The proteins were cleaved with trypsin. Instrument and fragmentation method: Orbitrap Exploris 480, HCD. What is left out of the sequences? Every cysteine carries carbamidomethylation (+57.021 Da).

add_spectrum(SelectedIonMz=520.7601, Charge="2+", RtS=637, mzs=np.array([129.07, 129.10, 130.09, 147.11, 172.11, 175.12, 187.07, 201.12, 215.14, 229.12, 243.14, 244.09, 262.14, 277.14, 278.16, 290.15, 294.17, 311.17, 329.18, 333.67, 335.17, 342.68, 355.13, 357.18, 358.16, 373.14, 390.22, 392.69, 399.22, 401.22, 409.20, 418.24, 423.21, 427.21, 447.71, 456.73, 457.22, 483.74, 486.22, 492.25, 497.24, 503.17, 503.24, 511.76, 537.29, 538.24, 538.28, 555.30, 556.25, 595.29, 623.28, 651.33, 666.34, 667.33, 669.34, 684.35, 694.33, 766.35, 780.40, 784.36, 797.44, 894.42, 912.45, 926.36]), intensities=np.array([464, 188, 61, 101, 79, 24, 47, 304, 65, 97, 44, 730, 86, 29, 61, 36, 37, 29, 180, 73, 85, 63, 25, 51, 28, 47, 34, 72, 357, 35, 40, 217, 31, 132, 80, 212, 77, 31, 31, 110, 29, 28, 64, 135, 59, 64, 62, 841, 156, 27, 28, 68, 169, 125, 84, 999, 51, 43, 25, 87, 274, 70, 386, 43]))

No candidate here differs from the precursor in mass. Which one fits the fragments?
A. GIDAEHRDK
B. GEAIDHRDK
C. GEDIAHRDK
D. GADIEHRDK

Chosen: D (GADIEHRDK). Counting the matched b and y ions gives 13 for A, 11 for B, 11 for C and 19 for D.

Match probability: 0.99
Explained peaks: y1 +K (147.11), y2 +D (262.14), y3 +R (418.24), y4 +H (555.30), y4++ (278.16), y5 +E (684.35), y5++ (342.68), y6 +I (797.44), y6++ (399.22), y7 +D (912.45), y7++ (456.73), y8++ +A (492.25), b2 +GA (129.07), b3 +D (244.09), b4 +I (357.18), b5 +E (486.22), b6 +H (623.28), b8 +RD (894.42), b8++ (447.71), y1-H2O (129.10), y1-NH3 (130.09), y3-NH3 (401.22), y4-H2O (537.29), y4-NH3 (538.28), y5-H2O (666.34), y5-NH3 (667.33), y5-H2O++ (333.67), y6-NH3 (780.40), y6-H2O++ (390.22), y8-NH3++ (483.74), a4 (329.18), a6 (595.29), p-H2O++ (511.76), AD internal (187.07), DI-CO internal (201.12), IE-CO internal (215.14), DI internal (229.12), IE internal (243.14), HR internal (294.17), DIE internal (358.16), HRD internal (409.20), EHR internal (423.21), EHRD internal (538.24)